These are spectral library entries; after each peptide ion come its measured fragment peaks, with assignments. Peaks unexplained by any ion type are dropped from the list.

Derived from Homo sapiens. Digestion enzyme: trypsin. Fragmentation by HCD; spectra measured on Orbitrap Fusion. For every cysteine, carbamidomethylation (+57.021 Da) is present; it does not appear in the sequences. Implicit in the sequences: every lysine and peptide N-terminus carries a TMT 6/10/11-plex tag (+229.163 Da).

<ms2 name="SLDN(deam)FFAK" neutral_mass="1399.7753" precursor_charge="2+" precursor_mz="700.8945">
<mass_to_charge>120.081 230.170 289.209 317.201 376.276 402.291 430.284 447.312 545.311 594.380 660.338 741.447 807.403 856.477 954.475 971.502</mass_to_charge>
<i>176 999 120 321 343 88 152 263 533 217 974 874 169 250 103 84</i>
<annotation>"F immonium" "intact tag" "a1" "b1" "y1" "a2" "b2" "y2" "b3" "y3" "b4" "y4" "b5" "y5" "b6" "y6"</annotation>
</ms2>
Confidence in the match: 99%

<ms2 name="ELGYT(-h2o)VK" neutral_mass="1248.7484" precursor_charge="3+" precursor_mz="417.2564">
<mass_to_charge>136.075 155.117 183.111 230.170 331.217 359.211 376.275 444.302 472.296 475.344 501.324 529.316 558.379 664.383 692.379 721.436 775.416 778.470</mass_to_charge>
<i>784 134 61 507 123 457 999 53 232 142 65 588 43 143 126 35 17 28</i>
<annotation>"Y immonium" "int. T(-h2o)V-CO" "int. T(-h2o)V" "intact tag" "a1" "b1" "y1" "a2" "b2" "y2" "a3" "b3" "y3" "a4" "b4" "y4" "b5" "y5"</annotation>
</ms2>
Confidence in the match: 90%